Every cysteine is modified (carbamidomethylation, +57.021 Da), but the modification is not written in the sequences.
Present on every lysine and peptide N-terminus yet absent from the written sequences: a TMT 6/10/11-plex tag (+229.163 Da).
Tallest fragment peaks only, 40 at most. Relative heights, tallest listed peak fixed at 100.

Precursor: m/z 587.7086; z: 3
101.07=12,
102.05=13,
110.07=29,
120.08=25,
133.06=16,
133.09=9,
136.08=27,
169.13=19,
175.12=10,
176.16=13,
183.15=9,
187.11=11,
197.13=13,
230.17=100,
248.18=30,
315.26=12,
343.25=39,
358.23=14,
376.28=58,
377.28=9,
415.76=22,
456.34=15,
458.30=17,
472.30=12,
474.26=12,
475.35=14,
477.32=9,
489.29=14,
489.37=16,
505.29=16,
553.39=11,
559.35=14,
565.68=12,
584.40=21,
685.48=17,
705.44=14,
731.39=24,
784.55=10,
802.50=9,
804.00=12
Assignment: KENIIDLTK
Reliability: strong, 90%
Runners-up: IISTTTLNKRR [very weak, 5%]
More than one peptide fits the precursor and some of the fragments.
Mods: only the fixed ones; Chemical formula: C71[13C]12H144N15[15N]3O22; Theoretical neutral mass: 1760.1016 Da; Precursor error: +1.3 ppm; Intensity explained: 31%; Bond coverage: 5 of 8; Neutral mass: 1760.104 Da; Residues whose order the peaks leave open: K1-N3, D6-L7
Matched peaks, taking the likeliest candidate:
102.05 → immonium E
230.17 → tag ion
376.28 → y1
415.76 → b3++
472.30 → b4++
477.32 → y2
705.44 → y4
802.50 → a3

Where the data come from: The analysed material came from Equus caballus. Sample conditions: material: saliva; mixed conditions: acute abdominal disease and healthy horses with pooled internal standard. Cleavage enzyme: trypsin. Acquisition was done on Q Exactive Plus.